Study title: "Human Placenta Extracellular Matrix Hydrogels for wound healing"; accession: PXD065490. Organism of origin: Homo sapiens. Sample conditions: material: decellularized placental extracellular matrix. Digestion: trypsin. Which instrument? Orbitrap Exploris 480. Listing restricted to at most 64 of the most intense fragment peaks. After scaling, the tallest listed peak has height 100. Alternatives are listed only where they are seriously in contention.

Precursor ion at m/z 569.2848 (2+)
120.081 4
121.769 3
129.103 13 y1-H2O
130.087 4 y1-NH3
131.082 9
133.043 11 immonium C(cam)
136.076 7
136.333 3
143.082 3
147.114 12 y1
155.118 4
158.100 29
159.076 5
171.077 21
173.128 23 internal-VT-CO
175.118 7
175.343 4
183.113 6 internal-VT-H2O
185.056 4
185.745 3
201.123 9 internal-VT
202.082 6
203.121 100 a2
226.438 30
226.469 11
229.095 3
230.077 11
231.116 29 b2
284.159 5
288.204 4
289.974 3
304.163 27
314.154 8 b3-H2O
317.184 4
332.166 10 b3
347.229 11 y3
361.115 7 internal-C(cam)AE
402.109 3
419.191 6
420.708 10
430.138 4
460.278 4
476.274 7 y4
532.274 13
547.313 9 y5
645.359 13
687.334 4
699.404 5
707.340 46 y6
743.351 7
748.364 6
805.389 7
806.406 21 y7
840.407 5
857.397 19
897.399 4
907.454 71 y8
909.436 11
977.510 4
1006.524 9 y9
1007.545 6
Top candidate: MVTVC(cam)AESLK, near certain
Mods: carbamidomethylation on C5
Monoisotopic mass: 1136.5570 Da
Error: -1.7 ppm
Intensity explained: 55%
From protein: Aromatase (CYP19A1, P11511)
Observed mass: 1136.555 Da
Stretches of unproven order: S8-L9